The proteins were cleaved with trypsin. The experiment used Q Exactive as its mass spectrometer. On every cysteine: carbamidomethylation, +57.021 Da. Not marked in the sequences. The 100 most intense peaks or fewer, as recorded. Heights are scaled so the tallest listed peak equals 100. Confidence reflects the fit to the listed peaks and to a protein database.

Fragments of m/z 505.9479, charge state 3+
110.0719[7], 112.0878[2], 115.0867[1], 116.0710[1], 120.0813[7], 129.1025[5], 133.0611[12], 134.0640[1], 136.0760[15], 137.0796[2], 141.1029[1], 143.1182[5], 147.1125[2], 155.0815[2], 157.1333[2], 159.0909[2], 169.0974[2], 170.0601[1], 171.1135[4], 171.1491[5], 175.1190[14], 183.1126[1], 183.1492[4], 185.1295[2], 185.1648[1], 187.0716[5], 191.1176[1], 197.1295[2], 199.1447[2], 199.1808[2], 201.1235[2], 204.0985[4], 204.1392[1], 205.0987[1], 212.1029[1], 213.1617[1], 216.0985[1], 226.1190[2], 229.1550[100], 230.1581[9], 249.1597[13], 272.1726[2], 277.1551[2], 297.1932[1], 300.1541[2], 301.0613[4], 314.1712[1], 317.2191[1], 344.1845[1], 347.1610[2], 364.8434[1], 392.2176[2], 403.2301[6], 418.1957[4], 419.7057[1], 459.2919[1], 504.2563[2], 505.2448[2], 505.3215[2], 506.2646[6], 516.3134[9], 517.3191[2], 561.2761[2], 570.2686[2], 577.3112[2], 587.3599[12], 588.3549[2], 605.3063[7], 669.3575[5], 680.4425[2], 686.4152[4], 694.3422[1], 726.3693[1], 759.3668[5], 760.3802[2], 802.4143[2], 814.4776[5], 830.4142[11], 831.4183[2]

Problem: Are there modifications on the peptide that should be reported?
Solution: No, none.

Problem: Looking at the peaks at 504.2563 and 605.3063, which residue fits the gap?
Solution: The observed gap, 101.0500, agrees with the residue mass of threonine (T), 101.0477.

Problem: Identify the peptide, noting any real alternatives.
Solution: RFEATPGAVALIDR, probability 99%

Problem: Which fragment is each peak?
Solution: 175.1190 (y1), 830.4142 (b8), 516.3134 (y4), 120.0813 (F immonium), 605.3063 (b5), 403.2301 (y3), 814.4776 (y8), 686.4152 (y6), 577.3112 (a5), 831.4183 (b8 13C), 226.1190 (PGA internal), 504.2563 (b4), 517.3191 (y4 13C), 112.0878 (R-NH3 immonium)

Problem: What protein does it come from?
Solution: TonB-dependent receptor (Pden_4173, A1B9P3), residues 57 to 70.

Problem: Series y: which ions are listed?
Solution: y1, y3, y4, y6 and y8.

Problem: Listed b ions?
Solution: b4, b5 and b8.